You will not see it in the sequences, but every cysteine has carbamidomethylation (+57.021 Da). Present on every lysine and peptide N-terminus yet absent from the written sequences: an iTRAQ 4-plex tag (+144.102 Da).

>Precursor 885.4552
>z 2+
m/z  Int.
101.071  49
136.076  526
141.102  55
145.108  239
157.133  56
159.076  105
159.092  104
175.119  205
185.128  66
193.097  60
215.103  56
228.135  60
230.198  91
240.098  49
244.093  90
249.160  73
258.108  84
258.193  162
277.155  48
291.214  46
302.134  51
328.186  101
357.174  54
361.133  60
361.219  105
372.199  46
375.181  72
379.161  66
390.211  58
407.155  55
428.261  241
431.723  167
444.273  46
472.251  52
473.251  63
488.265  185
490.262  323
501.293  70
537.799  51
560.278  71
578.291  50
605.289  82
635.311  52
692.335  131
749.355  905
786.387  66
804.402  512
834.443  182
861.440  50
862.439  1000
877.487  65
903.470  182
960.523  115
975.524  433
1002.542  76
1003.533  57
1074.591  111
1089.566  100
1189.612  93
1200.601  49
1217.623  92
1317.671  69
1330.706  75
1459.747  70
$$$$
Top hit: SASTSGGGILVDAGYLAS - 99%
Modified residues: only the fixed ones
Calculated monoisotopic mass: 1768.8965 Da
Error: -0.4 ppm
Bond coverage: 10 of 17
Source protein: Carbonyl reductase [NADPH] 2 (Cbr2, P08074)
Protein's organism: Mus musculus
Precursor neutral mass: 1768.896 Da
Peak annotations:
136.076,imm Y
145.108,whole tag
157.133,int LA-28
159.076,y2-18
185.128,int LA
215.103,int VD
228.135,int GGI
244.093,int DAG
249.160,int YL-28
277.155,int YL
328.186,int LVD
372.199,b3-18
390.211,b3
407.155,int DAGY
473.251,b4-18
560.278,b5-18
578.291,b5
635.311,b6
692.335,b7
749.355,b8
834.443,a9
862.439,b9
975.524,b10
1074.591,b11
1189.612,b12
1317.671,b14

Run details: Species sampled: Mus musculus. Sample details: material: sperm; itraq mix: Cmtm4 knockout and wild type. The protease here was trypsin. Measurements were performed with Q Exactive as the instrument.